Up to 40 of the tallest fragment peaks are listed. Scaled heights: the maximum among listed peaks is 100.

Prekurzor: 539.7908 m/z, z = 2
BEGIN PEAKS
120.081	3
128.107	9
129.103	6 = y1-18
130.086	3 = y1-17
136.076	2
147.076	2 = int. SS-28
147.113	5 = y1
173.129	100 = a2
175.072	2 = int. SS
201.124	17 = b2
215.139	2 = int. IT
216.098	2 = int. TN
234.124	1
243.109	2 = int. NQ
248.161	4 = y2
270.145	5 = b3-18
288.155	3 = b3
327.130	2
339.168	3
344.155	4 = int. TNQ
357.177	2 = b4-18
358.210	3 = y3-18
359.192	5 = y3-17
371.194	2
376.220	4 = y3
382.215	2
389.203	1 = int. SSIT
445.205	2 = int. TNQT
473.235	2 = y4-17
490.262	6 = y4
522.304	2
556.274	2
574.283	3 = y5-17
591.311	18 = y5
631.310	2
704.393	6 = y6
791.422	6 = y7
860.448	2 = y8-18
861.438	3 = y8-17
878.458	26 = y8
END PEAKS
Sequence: SISSITNQTK
Chance of being right: 99%
Other possibilities: none found
Mass error: +0.4 ppm
Backbone bonds with an ion: 8 of 9
Order not shown by the fragments: S1-I2

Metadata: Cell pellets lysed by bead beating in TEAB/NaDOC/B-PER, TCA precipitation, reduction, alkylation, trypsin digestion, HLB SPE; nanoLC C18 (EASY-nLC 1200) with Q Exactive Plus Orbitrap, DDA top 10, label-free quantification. Experimental condition: organism: Clostridium kluyveri-dominated enrichment culture; material: cell pellet; medium: mineral medium. The peptides come from proteins digested with trypsin. How were the ions fragmented? By HCD.